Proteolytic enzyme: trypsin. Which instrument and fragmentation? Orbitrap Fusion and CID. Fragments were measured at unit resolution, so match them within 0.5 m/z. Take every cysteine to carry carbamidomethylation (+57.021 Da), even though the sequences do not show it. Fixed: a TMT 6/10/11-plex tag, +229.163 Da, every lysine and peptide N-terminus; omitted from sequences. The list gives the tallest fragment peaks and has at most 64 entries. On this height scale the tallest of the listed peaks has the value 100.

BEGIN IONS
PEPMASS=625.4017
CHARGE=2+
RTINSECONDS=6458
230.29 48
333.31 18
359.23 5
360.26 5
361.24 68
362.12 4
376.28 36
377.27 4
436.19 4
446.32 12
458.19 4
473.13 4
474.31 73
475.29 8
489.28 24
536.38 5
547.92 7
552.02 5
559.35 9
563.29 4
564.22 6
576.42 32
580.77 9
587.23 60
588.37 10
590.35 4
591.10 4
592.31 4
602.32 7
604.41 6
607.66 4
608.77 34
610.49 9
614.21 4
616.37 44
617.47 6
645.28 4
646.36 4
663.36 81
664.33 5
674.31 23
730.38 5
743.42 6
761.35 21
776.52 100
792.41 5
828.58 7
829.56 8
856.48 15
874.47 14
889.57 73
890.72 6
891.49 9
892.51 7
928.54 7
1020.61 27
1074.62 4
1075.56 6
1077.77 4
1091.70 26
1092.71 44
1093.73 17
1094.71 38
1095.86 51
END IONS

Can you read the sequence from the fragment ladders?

A neutral mass of 1248.789 Da follows from the precursor at m/z 625.4017 with charge 2+.

y ions: C-terminus first, starting mass water plus a proton (19.018):
y1 376.28: +357.26 = K(+229.16)
y2 489.28: +113.00 = L/I
y3 576.42: +87.14 = S
y4 663.36: +86.94 = S
y5 776.52: +113.16 = L/I
y6 889.57: +113.05 = L/I
Delta (MH+ - last y): 360.23 = M with the terminal +229.16

b series, reading in from the N-terminus, initial value a proton (1.007):
b1 361.24: +360.23 = M with the terminal +229.16
b2 474.31: +113.07 = L/I
b3 587.23: +112.92 = L/I
b4 674.31: +87.08 = S
b5 761.35: +87.04 = S
b6 874.47: +113.12 = L/I
Going from the last b ion to the whole peptide (MH+ minus water): 357.32 = K(+229.16)

Match = MILSSLK, mass (calc.) = 1248.788 Da. These steps cannot tell L from I.

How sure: confident
Peak assignments:
| m/z | ion |
|---|---|
| 376.28 | y1+ |
| 489.28 | y2+ |
| 576.42 | y3+ |
| 663.36 | y4+ |
| 776.52 | y5+ |
| 889.57 | y6+ |
| 361.24 | b1+ |
| 474.31 | b2+ |
| 587.23 | b3+ |
| 674.31 | b4+ |
| 761.35 | b5+ |
| 874.47 | b6+ |
| 359.23 | y1-NH3+ |
| 645.28 | y4-H2O+ |
| 743.42 | b5-H2O+ |
| 856.48 | b6-H2O+ |
| 333.31 | a1+ |
| 446.32 | a2+ |
| 559.35 | a3+ or y3-NH3+ |
| 616.37 | prec-H2O++ |
| 362.12 | b1+ M+1 |
| 377.27 | y1+ M+1 |
| 475.29 | b2+ M+1 |
| 588.37 | b3+ M+1 |
| 664.33 | y4+ M+1 |
| 890.72 | y6+ M+1 |